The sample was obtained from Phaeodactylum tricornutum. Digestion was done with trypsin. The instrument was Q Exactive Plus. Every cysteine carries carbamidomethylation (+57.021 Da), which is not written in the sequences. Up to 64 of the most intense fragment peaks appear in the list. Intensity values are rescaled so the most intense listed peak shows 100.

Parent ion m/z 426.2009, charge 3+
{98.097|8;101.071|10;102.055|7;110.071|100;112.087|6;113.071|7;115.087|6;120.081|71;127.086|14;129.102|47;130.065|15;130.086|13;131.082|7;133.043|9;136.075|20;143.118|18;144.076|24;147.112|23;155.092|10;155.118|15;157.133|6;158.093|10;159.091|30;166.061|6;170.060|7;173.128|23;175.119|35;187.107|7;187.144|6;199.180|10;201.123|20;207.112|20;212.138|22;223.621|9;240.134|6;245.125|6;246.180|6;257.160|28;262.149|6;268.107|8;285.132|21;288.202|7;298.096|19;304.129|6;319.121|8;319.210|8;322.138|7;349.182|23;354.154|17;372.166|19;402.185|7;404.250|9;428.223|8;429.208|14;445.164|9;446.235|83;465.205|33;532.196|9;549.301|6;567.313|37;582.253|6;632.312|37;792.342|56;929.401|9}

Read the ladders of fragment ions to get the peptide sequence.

Neutral mass 1275.581 Da (precursor m/z 426.2009, 3+).

y series read C-terminus first; origin at water plus a proton (19.018):
y1 175.119: +156.101 = R
y2 262.149: +87.030 = S
y3 349.182: +87.033 = S
y4 446.235: +97.053 = P
y5 632.312: +186.077 = W
y6 792.342: +160.030 = C(+57.02)
y7 929.401: +137.059 = H
Last y ion to MH+: 347.19 = unidentified residues

Partial sequence: <347.19>HCWPSSR.

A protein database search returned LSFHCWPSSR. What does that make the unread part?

Gap 347.19 -> LSF (347.185)
Total: 1275.582 Da calculated, 1275.581 Da from the precursor.

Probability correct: 0.99
Annotated peaks: 110.071 imm H; 112.087 imm R-NH3; 120.081 imm F; 133.043 imm C(cam); 158.093 y1-NH3; 159.091 imm W; 173.128 a2; 175.119 y1; 201.123 b2; 223.621 y4++; 245.125 y2-NH3; 262.149 y2; 285.132 internal FH; 298.096 internal HC; 349.182 y3; 354.154 internal SFH-H2O; 372.166 internal SFH; 428.223 y4-H2O; 429.208 y4-NH3; 445.164 internal FHC; 446.235 y4; 465.205 y7++; 532.196 internal SFHC; 582.253 y9++; 632.312 y5; 792.342 y6; 929.401 y7